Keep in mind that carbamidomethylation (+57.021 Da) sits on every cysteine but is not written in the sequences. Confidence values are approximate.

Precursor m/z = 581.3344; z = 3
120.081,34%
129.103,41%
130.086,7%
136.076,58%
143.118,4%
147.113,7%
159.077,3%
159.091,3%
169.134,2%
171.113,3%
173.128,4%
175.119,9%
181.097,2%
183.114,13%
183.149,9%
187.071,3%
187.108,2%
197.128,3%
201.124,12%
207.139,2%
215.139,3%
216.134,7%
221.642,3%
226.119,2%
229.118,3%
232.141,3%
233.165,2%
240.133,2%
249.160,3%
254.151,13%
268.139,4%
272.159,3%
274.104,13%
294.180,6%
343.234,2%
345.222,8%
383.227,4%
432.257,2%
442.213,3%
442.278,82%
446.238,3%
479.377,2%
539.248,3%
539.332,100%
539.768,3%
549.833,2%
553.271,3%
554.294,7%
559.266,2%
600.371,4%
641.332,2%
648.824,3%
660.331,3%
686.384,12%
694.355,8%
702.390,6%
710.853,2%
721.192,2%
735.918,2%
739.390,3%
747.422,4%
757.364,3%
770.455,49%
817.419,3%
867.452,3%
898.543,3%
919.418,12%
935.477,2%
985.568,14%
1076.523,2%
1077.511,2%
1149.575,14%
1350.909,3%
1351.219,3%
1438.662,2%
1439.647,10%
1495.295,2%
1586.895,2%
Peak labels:
175.119  y1
432.257  y4
770.455  y7
898.543  y8
985.568  y9
549.833  y10 2+
686.384  y13 2+
735.918  y14 2+
201.124  b2
272.159  b3
183.114  b2-H2O
254.151  b3-H2O
739.390  b8-H2O
173.128  a2
274.104  TGD internal
Likeliest peptide: LSAVTGDISKPQLGLSR (99%)
Calculated mass: 1740.9734 Da | Cleavages seen: 9 of 16 | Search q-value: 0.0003 | Observed mass: 1740.981 Da

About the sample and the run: Sample origin: Verticillium dahliae JR2. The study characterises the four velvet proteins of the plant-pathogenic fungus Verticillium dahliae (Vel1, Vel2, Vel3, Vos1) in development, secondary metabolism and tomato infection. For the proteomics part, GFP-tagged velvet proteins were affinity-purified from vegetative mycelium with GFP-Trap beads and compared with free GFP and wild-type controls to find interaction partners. Mycelium grown 72 h in potato dextrose medium; lysate GFP-Trap pull-down, glycine elution, chloroform-methanol precipitation, RapiGest, trypsin digestion, StageTip cleanup; nanoLC on PepMap C18 50 cm column, Q Exactive HF, HCD, label-free quantification. Proteins were proteolysed with trypsin. Spectra from Q Exactive HF. Note that fragments of known charge are reported as if singly charged.